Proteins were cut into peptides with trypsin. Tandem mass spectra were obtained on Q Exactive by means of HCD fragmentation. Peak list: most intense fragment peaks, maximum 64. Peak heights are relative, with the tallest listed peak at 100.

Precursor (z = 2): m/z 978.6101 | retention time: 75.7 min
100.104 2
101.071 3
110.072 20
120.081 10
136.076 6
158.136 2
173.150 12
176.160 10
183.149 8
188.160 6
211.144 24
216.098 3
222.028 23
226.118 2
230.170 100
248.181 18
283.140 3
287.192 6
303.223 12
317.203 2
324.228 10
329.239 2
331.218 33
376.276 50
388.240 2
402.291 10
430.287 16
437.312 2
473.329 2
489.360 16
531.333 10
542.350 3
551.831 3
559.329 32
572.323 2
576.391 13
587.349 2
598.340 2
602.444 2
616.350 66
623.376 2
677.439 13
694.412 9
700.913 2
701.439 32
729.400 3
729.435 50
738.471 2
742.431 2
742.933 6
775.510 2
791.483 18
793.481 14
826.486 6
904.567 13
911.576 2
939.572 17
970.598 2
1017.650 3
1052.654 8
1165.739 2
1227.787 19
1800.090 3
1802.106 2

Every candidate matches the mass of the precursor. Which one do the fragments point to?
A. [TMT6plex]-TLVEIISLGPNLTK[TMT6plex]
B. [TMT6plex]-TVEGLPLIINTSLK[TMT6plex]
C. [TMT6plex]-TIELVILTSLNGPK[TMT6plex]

It's B: [TMT6plex]-TVEGLPLIINTSLK[TMT6plex]. Ion matches (b and y): 2 for A, 17 for B and 3 for C.

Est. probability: 99%
Ions assigned:
- 183.149: internal LP-CO
- 211.144: internal LP
- 216.098: internal NT
- 230.170: intact tag
- 303.223: a1
- 324.228: internal LPL
- 331.218: b1
- 376.276: y1
- 402.291: a2
- 430.287: b2
- 437.312: internal LPLI
- 489.360: y2
- 531.333: a3
- 559.329: b3
- 576.391: y3
- 598.340: b4-H2O
- 616.350: b4
- 677.439: y4
- 701.439: a5
- 729.435: b5
- 791.483: y5
- 826.486: b6
- 904.567: y6
- 911.576: a7
- 939.572: b7
- 1017.650: y7
- 1052.654: b8
- 1165.739: b9
- 1227.787: y9